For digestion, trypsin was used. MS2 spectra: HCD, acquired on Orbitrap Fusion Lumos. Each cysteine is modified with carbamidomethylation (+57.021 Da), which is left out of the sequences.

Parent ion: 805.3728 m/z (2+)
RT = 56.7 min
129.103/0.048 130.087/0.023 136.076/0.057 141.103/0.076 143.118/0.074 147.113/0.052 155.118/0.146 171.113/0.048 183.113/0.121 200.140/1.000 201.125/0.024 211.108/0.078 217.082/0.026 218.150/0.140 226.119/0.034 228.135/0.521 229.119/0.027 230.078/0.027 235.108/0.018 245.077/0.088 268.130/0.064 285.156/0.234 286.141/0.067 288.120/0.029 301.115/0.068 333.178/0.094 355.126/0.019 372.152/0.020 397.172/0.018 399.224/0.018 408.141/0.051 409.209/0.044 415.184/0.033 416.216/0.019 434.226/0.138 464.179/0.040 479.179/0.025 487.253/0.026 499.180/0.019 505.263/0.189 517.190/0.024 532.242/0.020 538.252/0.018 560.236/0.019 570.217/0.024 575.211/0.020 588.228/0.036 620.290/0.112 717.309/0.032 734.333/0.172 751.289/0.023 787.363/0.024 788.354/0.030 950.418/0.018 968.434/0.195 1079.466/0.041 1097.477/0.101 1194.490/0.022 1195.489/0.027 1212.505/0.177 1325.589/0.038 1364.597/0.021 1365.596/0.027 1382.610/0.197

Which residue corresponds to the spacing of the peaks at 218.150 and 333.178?
The two peaks differ by 115.028; this matches aspartate (D), residue mass 115.027.

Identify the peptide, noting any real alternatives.
NIGLDEYANDATDAK [confident, 99%]

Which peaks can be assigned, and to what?
200.140 is a2; 228.135 is b2; 285.156 is b3; 1382.610 is y13; 968.434 is y9; 505.263 is y5; 1212.505 is y11; 734.333 is y7; 218.150 is y2; 434.226 is y4; 620.290 is y6; 1097.477 is y10; 333.178 is y3; 245.077 is int. DE; 211.108 is b2-NH3; 143.118 is int. IG-CO; 301.115 is int. AND; 286.141 is int. GLD; 268.130 is b3-NH3; 136.076 is immonium Y; 147.113 is y1; 408.141 is int. DEY; 129.103 is y1-H2O; 171.113 is int. IG; 1079.466 is y10-H2O; 464.179 is int. YAND; 1325.589 is y12; 415.184 is int. GLDE; 717.309 is y7-NH3; 788.354 is b7-NH3; 288.120 is int. DAT; 230.078 is int. ND; 1195.489 is y11-NH3; 229.119 is int. LD; 1365.596 is y13-H2O 13C; 487.253 is y5-H2O; 217.082 is int. TD; 479.179 is int. DEYA; 201.125 is y2-NH3; 787.363 is b7-H2O; 130.087 is y1-NH3; 1194.490 is y11-H2O; 1364.597 is y13-H2O; 372.152 is int. ANDA; 416.216 is y4-H2O; 235.108 is int. YA; 399.224 is int. IGLD; 950.418 is y9-H2O

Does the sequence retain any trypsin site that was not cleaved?
Zero missed sites.

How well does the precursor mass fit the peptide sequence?
The calculated value is m/z 805.3706, and the resulting error is +2.7 ppm.